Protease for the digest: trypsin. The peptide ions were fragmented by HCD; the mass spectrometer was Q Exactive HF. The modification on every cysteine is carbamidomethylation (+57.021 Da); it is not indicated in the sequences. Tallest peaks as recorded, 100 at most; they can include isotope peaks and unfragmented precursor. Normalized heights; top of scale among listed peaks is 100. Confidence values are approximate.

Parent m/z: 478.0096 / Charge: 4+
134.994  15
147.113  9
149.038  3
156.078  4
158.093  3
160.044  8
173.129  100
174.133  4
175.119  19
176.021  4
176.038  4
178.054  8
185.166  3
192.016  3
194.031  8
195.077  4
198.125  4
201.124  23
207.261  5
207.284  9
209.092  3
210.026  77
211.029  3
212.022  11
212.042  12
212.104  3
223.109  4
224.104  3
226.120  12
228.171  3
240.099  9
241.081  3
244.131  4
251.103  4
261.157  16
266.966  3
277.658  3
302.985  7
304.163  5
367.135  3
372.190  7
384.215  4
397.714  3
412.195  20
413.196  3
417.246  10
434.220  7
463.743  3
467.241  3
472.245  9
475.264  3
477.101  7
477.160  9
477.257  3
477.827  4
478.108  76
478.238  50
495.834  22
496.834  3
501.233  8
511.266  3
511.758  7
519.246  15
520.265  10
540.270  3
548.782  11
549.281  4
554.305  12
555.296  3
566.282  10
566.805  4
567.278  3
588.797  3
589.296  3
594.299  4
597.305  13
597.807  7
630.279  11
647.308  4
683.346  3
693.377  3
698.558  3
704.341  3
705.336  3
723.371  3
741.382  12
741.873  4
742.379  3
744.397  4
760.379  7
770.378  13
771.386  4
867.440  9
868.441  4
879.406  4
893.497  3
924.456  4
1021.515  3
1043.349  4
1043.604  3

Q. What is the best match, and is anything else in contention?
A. SLVKNDHVKQLQEENK 99%

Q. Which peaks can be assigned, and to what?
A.
ion	m/z
y1	147.113
a2	173.129
a2 isotope	174.133
b2	201.124
y2-NH3	244.131
y2	261.157
y3-H2O	372.190
b7++	397.714
y4-H2O	501.233
y4	519.246
b10-NH3++	566.805
y5-NH3	630.279
y5	647.308
y12++	741.382
y6	760.379
b8	893.497